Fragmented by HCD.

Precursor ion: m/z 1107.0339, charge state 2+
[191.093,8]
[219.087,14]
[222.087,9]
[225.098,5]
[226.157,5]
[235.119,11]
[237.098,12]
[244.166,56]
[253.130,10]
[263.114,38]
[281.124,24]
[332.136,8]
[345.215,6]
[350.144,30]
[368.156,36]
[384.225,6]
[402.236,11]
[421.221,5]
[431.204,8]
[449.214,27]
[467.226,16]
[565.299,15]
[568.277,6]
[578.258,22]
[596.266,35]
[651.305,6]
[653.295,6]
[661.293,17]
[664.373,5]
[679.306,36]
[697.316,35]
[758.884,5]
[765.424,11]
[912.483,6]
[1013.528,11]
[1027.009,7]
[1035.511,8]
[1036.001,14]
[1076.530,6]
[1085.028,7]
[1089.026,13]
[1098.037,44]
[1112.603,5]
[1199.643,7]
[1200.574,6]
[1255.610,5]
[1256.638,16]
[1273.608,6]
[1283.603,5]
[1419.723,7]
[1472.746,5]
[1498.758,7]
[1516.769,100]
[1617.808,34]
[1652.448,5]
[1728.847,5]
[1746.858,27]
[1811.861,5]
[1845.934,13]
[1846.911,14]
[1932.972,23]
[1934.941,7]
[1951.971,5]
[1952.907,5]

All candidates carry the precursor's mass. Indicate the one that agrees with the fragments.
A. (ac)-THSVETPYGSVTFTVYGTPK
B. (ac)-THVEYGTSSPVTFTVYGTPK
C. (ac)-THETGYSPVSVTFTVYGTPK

A, peptide (ac)-THSVETPYGSVTFTVYGTPK.

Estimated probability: 0.99
Peak identities:
1516.769: y14
244.166: y2
1098.037: prec-H2O++
263.114: b2-H2O
679.306: b6-H2O
368.156: b3
596.266: b5
697.316: b6
1617.808: y15
350.144: b3-H2O
449.214: b4-H2O
1746.858: y16
281.124: b2
1932.972: y18
578.258: b5-H2O
1256.638: y12
467.226: b4
565.299: y5
1845.934: y17
1013.528: y9
765.424: y7
402.236: y4
253.130: a2
1035.511: y19++
1498.758: y14-H2O
1027.009: y19-NH3++
1199.643: y11
1419.723: y13
1200.574: b11
651.305: b12++
568.277: a5
345.215: y3
384.225: y4-H2O
912.483: y8
226.157: y2-H2O
1112.603: y10
1811.861: b16
225.098: int HS
1283.603: b12-H2O
1728.847: y16-H2O
758.884: y14++
664.373: y6